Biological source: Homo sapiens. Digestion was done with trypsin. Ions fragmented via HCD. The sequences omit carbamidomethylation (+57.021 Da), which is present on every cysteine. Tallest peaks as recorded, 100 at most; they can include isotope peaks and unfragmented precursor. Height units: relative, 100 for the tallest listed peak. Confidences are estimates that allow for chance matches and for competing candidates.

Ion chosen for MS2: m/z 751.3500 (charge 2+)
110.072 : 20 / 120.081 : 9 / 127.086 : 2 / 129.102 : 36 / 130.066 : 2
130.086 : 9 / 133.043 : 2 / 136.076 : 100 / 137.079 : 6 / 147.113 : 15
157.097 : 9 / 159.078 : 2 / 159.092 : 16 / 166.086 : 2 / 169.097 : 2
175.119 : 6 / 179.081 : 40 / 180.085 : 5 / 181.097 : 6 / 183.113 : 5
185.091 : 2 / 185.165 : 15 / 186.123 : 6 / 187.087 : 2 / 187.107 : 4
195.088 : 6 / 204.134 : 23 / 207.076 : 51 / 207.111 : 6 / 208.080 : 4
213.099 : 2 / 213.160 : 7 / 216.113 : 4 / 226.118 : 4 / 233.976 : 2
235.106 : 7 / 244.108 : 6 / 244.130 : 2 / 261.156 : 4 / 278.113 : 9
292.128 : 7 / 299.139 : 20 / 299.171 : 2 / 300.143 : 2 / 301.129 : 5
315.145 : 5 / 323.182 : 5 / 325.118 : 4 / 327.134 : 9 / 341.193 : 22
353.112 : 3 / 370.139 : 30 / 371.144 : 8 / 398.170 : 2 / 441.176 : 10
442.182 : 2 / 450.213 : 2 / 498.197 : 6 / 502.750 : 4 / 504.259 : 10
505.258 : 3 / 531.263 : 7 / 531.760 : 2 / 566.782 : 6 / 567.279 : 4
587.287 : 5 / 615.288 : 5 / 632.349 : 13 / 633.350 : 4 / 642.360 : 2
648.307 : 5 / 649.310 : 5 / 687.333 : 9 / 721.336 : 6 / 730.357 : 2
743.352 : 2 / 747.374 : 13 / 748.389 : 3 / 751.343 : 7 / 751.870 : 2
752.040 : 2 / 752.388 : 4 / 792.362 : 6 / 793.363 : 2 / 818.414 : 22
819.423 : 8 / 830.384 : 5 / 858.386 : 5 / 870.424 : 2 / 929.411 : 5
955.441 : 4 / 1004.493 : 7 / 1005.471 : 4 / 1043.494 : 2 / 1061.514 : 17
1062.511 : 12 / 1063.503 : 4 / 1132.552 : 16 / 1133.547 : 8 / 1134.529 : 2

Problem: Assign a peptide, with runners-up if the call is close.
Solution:
1. [Carbamyl]-YYAGWADKYHGK - 0.99

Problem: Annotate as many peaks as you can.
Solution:
mz,ion
147.113,y1
204.134,y2
341.193,y3
504.259,y4
632.349,y5
747.374,y6
818.414,y7
1004.493,y8
502.750,y8++
1061.514,y9
531.263,y9++
1132.552,y10
566.782,y10++
648.307,y11++
207.076,b1
370.139,b2
441.176,b3
498.197,b4
129.102,y1-H2O
130.086,y1-NH3
186.123,y2-H2O
187.107,y2-NH3
323.182,y3-H2O
730.357,y6-NH3
179.081,a1
751.343,prec++
195.088,internal-HG
207.111,internal-YA-CO
216.113,internal-GW-CO
235.106,internal-YA
244.108,internal-GW
244.130,internal-DK
292.128,internal-YAG
301.129,internal-YH
315.145,internal-AGW
110.072,immonium H
136.076,immonium Y
159.092,immonium W
137.079,immonium Y M+1
180.085,a1 M+1
208.080,b1 M+1
371.144,b2 M+1
442.182,b3 M+1
505.258,y4 M+1
531.760,y9++ M+1
567.279,y10++ M+1
633.350,y5 M+1
819.423,y7 M+1
1062.511,y9 M+1
1133.547,y10 M+1

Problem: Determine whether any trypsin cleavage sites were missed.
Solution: 1, located after K8.

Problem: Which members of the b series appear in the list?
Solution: b1, b2, b3 and b4.

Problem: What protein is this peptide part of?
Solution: Aldehyde dehydrogenase, mitochondrial (ALDH2, P05091), residues 148 to 159.

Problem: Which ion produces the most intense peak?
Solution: The ion immonium Y gives the peak at m/z 136.076; it corresponds to the immonium ion of tyrosine.